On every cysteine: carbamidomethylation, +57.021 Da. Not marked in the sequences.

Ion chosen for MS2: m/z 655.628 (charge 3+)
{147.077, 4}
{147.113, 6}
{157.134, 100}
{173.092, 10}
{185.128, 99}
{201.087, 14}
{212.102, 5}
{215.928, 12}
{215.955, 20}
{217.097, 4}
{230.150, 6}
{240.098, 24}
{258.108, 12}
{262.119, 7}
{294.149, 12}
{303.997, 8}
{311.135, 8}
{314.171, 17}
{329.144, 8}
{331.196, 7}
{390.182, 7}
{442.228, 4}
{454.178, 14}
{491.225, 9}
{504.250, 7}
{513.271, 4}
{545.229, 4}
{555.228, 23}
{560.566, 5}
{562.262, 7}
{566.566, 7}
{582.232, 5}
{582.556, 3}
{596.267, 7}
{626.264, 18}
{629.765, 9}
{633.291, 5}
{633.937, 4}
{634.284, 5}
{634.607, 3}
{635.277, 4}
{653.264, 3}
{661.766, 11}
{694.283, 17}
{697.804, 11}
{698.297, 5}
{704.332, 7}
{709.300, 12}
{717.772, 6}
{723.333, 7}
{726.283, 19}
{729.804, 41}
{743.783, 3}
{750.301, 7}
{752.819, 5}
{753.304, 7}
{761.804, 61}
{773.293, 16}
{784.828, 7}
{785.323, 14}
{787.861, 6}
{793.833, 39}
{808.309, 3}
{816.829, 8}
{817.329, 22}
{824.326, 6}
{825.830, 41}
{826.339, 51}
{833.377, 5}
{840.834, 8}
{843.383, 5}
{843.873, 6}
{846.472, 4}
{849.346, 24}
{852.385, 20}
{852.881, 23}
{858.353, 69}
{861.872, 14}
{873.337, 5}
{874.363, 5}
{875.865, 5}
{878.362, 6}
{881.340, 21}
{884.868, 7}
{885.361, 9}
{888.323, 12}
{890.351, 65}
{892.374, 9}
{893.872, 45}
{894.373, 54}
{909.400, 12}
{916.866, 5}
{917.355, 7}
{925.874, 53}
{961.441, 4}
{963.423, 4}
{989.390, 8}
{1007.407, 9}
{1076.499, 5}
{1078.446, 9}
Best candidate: FNEEERAQQEAENSQR
How sure: 0.90
PTMs: none
Chemical formula: C78H121N27O33
Theoretical neutral mass: 1963.8620 Da
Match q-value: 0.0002
From protein: Tubulin-folding cofactor B (TBCB, Q5E951)
Species: Bos taurus
Observed mass: 1963.862 Da
Identified fragments:
262.12  b2
504.25  y4
633.29  y5
704.33  y6
723.33  y12^2
787.86  y13^2
833.38  y7
843.38  y14-18^2
843.87  y14-17^2
852.39  y14^2
852.88  y14^2 isotope
909.40  y15^2
961.44  y8
Likely also present: LAEQAERYDDM[+15.9949]ATCM[+15.9949]K, charge 3, m/z 655.28; its peaks: y1 147.11, b2 185.13, y2 294.15, b3 314.17, b4 442.23, y3 454.18, y4 555.23, y5 626.26, y7 888.32, b9 1076.50

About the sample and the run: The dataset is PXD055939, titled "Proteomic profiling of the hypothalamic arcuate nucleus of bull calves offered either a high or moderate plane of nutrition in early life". The sample was prepared from Bos taurus. Sample details: material: hypothalamic arcuate nucleus. Protease: trypsin. How were the spectra acquired? On Q Exactive HF, using HCD.